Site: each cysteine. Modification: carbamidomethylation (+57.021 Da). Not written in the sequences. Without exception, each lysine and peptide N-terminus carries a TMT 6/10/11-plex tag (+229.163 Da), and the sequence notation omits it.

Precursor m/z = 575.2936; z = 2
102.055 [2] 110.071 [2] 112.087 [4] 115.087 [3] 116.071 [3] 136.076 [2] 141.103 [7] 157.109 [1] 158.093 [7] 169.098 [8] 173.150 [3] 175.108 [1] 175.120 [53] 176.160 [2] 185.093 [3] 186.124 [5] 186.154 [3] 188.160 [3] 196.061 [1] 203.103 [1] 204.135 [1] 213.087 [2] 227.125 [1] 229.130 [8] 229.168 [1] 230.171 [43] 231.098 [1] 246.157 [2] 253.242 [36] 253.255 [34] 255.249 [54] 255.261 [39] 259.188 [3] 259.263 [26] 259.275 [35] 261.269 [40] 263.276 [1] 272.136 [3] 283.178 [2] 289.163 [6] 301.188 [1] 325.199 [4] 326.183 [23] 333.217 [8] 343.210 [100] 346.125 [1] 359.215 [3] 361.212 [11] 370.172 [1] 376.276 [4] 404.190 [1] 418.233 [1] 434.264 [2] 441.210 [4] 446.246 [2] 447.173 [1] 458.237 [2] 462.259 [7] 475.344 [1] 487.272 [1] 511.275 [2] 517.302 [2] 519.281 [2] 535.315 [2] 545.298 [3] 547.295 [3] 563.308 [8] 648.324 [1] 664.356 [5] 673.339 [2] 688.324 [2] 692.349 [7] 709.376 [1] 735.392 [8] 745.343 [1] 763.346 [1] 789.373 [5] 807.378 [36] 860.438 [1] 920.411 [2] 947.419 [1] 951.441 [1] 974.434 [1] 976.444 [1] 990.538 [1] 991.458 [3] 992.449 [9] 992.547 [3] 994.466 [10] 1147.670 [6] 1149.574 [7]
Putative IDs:
1. MTTEDPAR 99%
Modified residues: only the fixed ones; Formula: C44[13C]4H81N12[15N]O17S; Calculated mass: 1148.5699 Da; Bond coverage: 7 of 7; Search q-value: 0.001; From protein: Pyruvate carboxylase (MGAL_10B012216, A0A8B6G4A3); Location: 393-400; Taxon: Mytilus galloprovincialis; Observed mass: 1148.573 Da; Order not fixed by the main ion series: none
Fragment assignments: y3 (343.210), y1 (175.120), tag ion (230.171), b5 (807.378), y3-NH3 (326.183), b1 (361.212), a1 (333.217), b3 (563.308), y2-NH3 (229.130), y1-NH3 (158.093), b2 (462.259), b4 (692.349), precursor (1149.574), y7 (789.373), a4 (664.356), y3-H2O (325.199), R-NH3 immonium (112.087), y4-NH3 (441.210), b3-H2O (545.298), a2 (434.264), a3 (535.315), y4 (458.237), y2 (246.157), E immonium (102.055), y6 (688.324), y1-H2O (157.109), int TTED (447.173), int TED (346.125)

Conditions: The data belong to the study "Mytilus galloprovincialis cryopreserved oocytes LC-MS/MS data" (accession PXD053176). The sample analysed here came from Mytilus galloprovincialis. Experimental condition: material: oocytes; multiplexed conditions: seawater control, DMSO 1.5 M, ethylene glycol 1.5 M, each cryoprotectant with flash freezing or monitored slow freezing; fraction: 1. Digestion enzyme: trypsin. The instrument in this experiment was LTQ Orbitrap Elite.